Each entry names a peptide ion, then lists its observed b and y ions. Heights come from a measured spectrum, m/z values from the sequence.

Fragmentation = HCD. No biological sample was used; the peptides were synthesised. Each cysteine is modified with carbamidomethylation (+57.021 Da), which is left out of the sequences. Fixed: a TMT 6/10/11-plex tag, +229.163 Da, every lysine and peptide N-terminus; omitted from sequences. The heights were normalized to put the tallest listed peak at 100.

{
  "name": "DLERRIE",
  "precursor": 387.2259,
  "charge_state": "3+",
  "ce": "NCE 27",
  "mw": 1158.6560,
  "mz": [148.0604, 261.1445, 287.1770, 345.1971, 372.2161, 408.2403, 417.2456, 450.2667, 458.2812, 587.3238],
  "RelativeIntensity": [8, 3, 42, 74, 7, 100, 5, 9, 19, 18],
  "annotation": ["y(1)", "y(2)", "y(4)²⁺", "b(1)", "b(4)²⁺", "y(6)²⁺", "y(3)", "b(5)²⁺", "b(2)", "b(3)"]
}

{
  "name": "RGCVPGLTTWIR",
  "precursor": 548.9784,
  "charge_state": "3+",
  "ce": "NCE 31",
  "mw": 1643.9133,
  "mz": [175.1190, 193.6393, 222.1500, 288.1686, 288.2030, 302.1653, 338.6925, 351.6996, 400.2260, 428.7367, 472.2716, 474.2823, 485.2787, 535.8026, 575.3300, 586.3264, 603.3234, 676.3777, 679.3660, 702.3918, 735.9081, 789.4617, 846.4832, 856.4661, 943.5359, 1171.6455],
  "RelativeIntensity": [79, 4, 5, 14, 9, 27, 8, 30, 12, 25, 45, 17, 27, 28, 19, 58, 7, 56, 35, 24, 20, 20, 50, 10, 100, 8],
  "annotation": ["y(1)", "b(1)²⁺", "b(2)²⁺", "y(4)²⁺", "y(2)", "b(3)²⁺", "y(5)²⁺", "b(4)²⁺", "b(5)²⁺", "b(6)²⁺", "y(8)²⁺", "y(3)", "b(7)²⁺", "b(8)²⁺", "y(4)", "b(9)²⁺", "b(3)", "y(5)", "b(10)²⁺", "b(4)", "b(11)²⁺", "y(6)", "y(7)", "b(6)", "y(8)", "b(9)"]
}

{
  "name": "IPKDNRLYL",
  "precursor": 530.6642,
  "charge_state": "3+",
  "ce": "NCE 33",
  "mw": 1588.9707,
  "mz": [295.1652, 343.2543, 456.7996, 624.3691, 678.3933],
  "RelativeIntensity": [5, 25, 100, 55, 45],
  "annotation": ["y(2)", "b(1)", "b(4)²⁺", "y(8)²⁺", "y(5)"]
}

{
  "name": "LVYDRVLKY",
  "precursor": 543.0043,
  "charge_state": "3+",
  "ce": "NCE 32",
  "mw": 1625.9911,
  "mz": [182.0812, 343.2543, 438.7607, 442.3227, 454.3000, 539.3391, 593.3451, 605.3860, 642.8793, 652.4232, 720.4130, 751.4915],
  "RelativeIntensity": [42, 12, 35, 21, 100, 48, 6, 13, 25, 43, 81, 29],
  "annotation": ["y(1)", "b(1)", "b(5)²⁺", "b(2)", "y(5)²⁺", "y(2)", "y(7)²⁺", "b(3)", "y(8)²⁺", "y(3)", "b(4)", "y(4)"]
}

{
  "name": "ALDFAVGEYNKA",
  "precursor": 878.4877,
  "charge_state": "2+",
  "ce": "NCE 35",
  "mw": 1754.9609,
  "mz": [301.2073, 414.2914, 447.3128, 529.3184, 561.3558, 676.3867, 724.4191, 747.4238, 833.9639, 846.4922, 853.4617, 903.5137, 910.4832, 1009.5516, 1032.5563, 1080.5887, 1195.6196, 1227.6571, 1309.6626, 1342.6841, 1455.7681],
  "RelativeIntensity": [41, 24, 16, 100, 18, 30, 24, 47, 13, 26, 7, 8, 42, 20, 12, 14, 4, 21, 3, 7, 4],
  "annotation": ["b(1)", "b(2)", "y(2)", "b(3)", "y(3)", "b(4)", "y(4)", "b(5)", "b(11)²⁺", "b(6)", "y(5)", "b(7)", "y(6)", "y(7)", "b(8)", "y(8)", "b(9)", "y(9)", "b(10)", "y(10)", "y(11)"]
}

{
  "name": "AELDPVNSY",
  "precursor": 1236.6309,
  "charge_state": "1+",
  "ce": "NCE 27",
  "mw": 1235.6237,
  "mz": [301.2073, 430.2499, 543.3340, 579.2773, 658.3609, 755.4137, 854.4821, 968.5250, 1055.5570],
  "RelativeIntensity": [2, 8, 9, 5, 100, 3, 9, 7, 5],
  "annotation": ["b(1)", "b(2)", "b(3)", "y(5)", "b(4)", "b(5)", "b(6)", "b(7)", "b(8)"]
}

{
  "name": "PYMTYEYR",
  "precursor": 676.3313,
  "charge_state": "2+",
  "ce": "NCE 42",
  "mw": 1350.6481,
  "mz": [175.1190, 327.2230, 338.1823, 467.2249, 490.2863, 621.3268, 630.2882, 722.3745, 731.3359, 862.3763, 885.4378, 1014.4804, 1025.4397],
  "RelativeIntensity": [79, 2, 100, 6, 37, 39, 8, 40, 7, 9, 13, 11, 5],
  "annotation": ["y(1)", "b(1)", "y(2)", "y(3)", "b(2)", "b(3)", "y(4)", "b(4)", "y(5)", "y(6)", "b(5)", "b(6)", "y(7)"]
}

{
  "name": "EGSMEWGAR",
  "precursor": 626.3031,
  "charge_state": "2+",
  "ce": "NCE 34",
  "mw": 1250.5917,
  "mz": [175.1190, 246.1561, 303.1775, 359.2128, 416.2343, 489.2568, 503.2663, 618.2994, 634.3068, 749.3399, 763.3494, 836.3719, 893.3934, 949.4287, 1006.4501, 1077.4873],
  "RelativeIntensity": [93, 5, 10, 41, 10, 100, 20, 7, 30, 5, 91, 5, 32, 14, 21, 17],
  "annotation": ["y(1)", "y(2)", "y(3)", "b(1)", "b(2)", "y(4)", "b(3)", "y(5)", "b(4)", "y(6)", "b(5)", "y(7)", "y(8)", "b(6)", "b(7)", "b(8)"]
}

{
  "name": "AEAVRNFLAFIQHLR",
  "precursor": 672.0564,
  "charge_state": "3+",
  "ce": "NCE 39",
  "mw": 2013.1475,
  "mz": [175.1190, 288.2030, 378.7319, 425.2619, 430.2499, 435.7534, 501.2870, 553.3205, 565.8296, 600.3555, 601.3481, 674.8824, 731.4244, 792.9597, 795.4537, 813.4730, 863.9832, 884.5101, 920.5252, 997.5942],
  "RelativeIntensity": [100, 11, 44, 11, 22, 22, 33, 22, 11, 22, 44, 56, 44, 22, 89, 22, 11, 44, 22, 22],
  "annotation": ["y(1)", "y(2)", "b(5)²⁺", "y(3)", "b(2)", "b(6)²⁺", "b(3)", "y(4)", "b(8)²⁺", "b(4)", "b(9)²⁺", "b(10)²⁺", "b(11)²⁺", "y(13)²⁺", "b(12)²⁺", "y(6)", "b(13)²⁺", "y(7)", "b(14)²⁺", "y(8)"]
}

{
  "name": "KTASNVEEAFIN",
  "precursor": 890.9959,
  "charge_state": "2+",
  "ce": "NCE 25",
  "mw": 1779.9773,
  "mz": [133.0608, 246.1448, 393.2133, 530.3318, 594.8531, 659.3744, 694.8929, 768.4271, 824.9692, 1059.6562, 1388.7786],
  "RelativeIntensity": [1, 5, 2, 2, 6, 17, 66, 100, 53, 1, 1],
  "annotation": ["y(1)", "y(2)", "y(3)", "b(6)²⁺", "b(7)²⁺", "b(8)²⁺", "b(9)²⁺", "b(10)²⁺", "b(11)²⁺", "b(6)", "b(9)"]
}

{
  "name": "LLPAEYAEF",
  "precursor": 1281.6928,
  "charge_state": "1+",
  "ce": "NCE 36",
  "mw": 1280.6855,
  "mz": [343.2543, 456.3383, 553.3911, 624.4282, 753.4708, 826.3618, 916.5341, 987.5712, 1116.6139],
  "RelativeIntensity": [100, 66, 5, 12, 24, 1, 8, 4, 2],
  "annotation": ["b(1)", "b(2)", "b(3)", "b(4)", "b(5)", "y(7)", "b(6)", "b(7)", "b(8)"]
}

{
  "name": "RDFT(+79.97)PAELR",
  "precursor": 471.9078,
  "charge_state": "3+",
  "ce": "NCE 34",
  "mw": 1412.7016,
  "mz": [175.1190, 193.6393, 251.1528, 288.2030, 293.1714, 324.6870, 415.1940, 417.2456, 488.2827, 499.2389, 563.7602, 585.3355, 648.3667],
  "RelativeIntensity": [25, 2, 56, 64, 12, 13, 3, 4, 15, 2, 5, 100, 2],
  "annotation": ["y(1)", "b(1)²⁺", "b(2)²⁺", "y(2)", "y(5)²⁺", "b(3)²⁺", "b(4)²⁺", "y(3)", "y(4)", "b(6)²⁺", "b(7)²⁺", "y(5)", "b(3)"]
}

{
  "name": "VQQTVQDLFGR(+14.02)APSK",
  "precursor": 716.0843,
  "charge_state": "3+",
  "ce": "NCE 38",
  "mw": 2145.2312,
  "mz": [280.6839, 316.2025, 329.2386, 376.2757, 429.7716, 457.2972, 463.3078, 503.3058, 559.8478, 560.3605, 585.3558, 617.3613, 631.3976, 681.3906, 686.4034, 730.9248, 758.4277, 781.4486, 785.4719, 793.9462, 845.4779, 858.5359, 909.5072, 913.5305, 1005.6043, 1028.5574, 1118.6884, 1141.6415, 1288.7098, 1345.7313, 1361.7739, 1460.8423],
  "RelativeIntensity": [7, 2, 35, 11, 2, 18, 6, 3, 49, 100, 11, 3, 26, 4, 13, 4, 4, 5, 12, 1, 3, 1, 7, 3, 1, 20, 2, 4, 2, 2, 1, 1],
  "annotation": ["y(3)²⁺", "y(4)²⁺", "b(1)", "y(1)", "y(6)²⁺", "b(2)", "y(2)", "y(7)²⁺", "y(8)²⁺", "y(3)", "b(3)", "y(9)²⁺", "y(4)", "y(10)²⁺", "b(4)", "y(11)²⁺", "b(11)²⁺", "y(12)²⁺", "b(5)", "b(12)²⁺", "y(13)²⁺", "y(6)", "y(14)²⁺", "b(6)", "y(7)", "b(7)", "y(8)", "b(8)", "b(9)", "b(10)", "y(10)", "y(11)"]
}

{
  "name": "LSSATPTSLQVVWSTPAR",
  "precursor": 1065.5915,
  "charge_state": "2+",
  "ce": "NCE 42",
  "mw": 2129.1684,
  "mz": [175.1190, 343.2088, 343.2543, 430.2863, 444.2565, 517.3184, 531.2885, 588.3555, 689.4031, 717.3679, 816.4363, 887.5035, 915.5047, 974.5356, 1043.5632, 1087.6196, 1156.6473, 1215.6782, 1243.6793, 1441.7798],
  "RelativeIntensity": [73, 38, 100, 68, 18, 90, 19, 79, 84, 19, 13, 9, 11, 17, 10, 10, 7, 13, 8, 18],
  "annotation": ["y(1)", "y(3)", "b(1)", "b(2)", "y(4)", "b(3)", "y(5)", "b(4)", "b(5)", "y(6)", "y(7)", "b(7)", "y(8)", "b(8)", "y(9)", "b(9)", "y(10)", "b(10)", "y(11)", "y(13)"]
}